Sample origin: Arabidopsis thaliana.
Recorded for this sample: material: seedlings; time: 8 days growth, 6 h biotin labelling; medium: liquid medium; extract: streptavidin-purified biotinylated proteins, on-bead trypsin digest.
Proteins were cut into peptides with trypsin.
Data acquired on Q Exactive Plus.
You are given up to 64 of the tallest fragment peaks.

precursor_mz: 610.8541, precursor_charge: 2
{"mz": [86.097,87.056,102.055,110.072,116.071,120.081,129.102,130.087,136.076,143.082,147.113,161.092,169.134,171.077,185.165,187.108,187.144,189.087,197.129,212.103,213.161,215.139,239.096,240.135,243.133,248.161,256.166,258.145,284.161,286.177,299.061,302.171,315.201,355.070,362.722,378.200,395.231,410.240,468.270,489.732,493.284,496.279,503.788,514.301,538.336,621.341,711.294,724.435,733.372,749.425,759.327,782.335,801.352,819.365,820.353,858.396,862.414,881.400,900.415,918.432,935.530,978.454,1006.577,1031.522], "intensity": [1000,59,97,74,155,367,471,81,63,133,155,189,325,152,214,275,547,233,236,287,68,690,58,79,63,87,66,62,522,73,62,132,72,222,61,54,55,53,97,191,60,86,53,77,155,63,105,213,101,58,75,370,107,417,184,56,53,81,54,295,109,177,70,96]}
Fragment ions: 187.108 (y2+ +PA), 315.201 (y3+ +K), 514.301 (y5+ +AQ), 724.435 (y7+ +PI), 362.722 (y7++), 935.530 (y9+ +PN), 468.270 (y9++), 1006.577 (y10+ +A), 503.788 (y10++), 215.139 (b2+ +TI), 286.177 (b3+ +A), 197.129 (b2-H2O+), 187.144 (a2+), 410.240 (int. PIAQ), 538.336 (int. PIAQK), 86.097 (immonium L/I), 87.056 (immonium N)
Best hit: TIAPNPIAQKPA
Estimated confidence: 99%
Chemical formula: C55H93N15O16
Precursor mass error: +1.0 ppm
Matched intensity: 35%
Bond coverage: 6 of 11
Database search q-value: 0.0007
Neutral mass: 1219.694 Da
Order not shown by the fragments: T1-I2, P4-N5, P6-I7, A8-Q9, P11-A12